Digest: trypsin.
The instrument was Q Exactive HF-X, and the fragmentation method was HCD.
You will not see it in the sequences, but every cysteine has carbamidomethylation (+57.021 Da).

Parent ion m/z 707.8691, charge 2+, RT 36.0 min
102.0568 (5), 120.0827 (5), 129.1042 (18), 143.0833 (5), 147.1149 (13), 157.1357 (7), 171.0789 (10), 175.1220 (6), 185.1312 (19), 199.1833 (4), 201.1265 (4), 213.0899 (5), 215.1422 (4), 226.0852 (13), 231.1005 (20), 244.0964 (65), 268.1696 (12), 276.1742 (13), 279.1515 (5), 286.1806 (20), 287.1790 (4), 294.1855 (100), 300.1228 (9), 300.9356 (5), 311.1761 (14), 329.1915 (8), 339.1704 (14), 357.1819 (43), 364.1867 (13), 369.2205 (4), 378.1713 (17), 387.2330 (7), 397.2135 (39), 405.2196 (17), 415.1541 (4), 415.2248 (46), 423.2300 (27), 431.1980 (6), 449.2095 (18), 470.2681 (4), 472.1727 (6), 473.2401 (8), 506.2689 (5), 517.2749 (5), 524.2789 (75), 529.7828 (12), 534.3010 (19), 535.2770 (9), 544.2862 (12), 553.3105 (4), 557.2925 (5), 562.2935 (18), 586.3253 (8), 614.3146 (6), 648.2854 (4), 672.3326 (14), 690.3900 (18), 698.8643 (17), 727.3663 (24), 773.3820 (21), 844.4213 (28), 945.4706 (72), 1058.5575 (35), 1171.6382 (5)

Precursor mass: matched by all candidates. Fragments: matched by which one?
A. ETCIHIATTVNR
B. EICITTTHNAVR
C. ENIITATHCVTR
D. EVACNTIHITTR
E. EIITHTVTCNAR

C, that is, ENIITATHCVTR.

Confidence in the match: confident, 99%
Explained peaks: y1 +R (175.1220); y2 +T (276.1742); y4 +CV (535.2770); y5 +H (672.3326); y6 +T (773.3820); y7 +A (844.4213); y8 +T (945.4706); y8++ (473.2401); y9 +I (1058.5575); y9++ (529.7828); y10 +I (1171.6382); y10++ (586.3253); b2 +EN (244.0964); b3 +I (357.1819); b4 +I (470.2681); b2-H2O (226.0852); b3-H2O (339.1704); b5-H2O (553.3105); a1 (102.0568); prec-H2O++ (698.8643); int. ITA-H2O (268.1696); int. ITA (286.1806)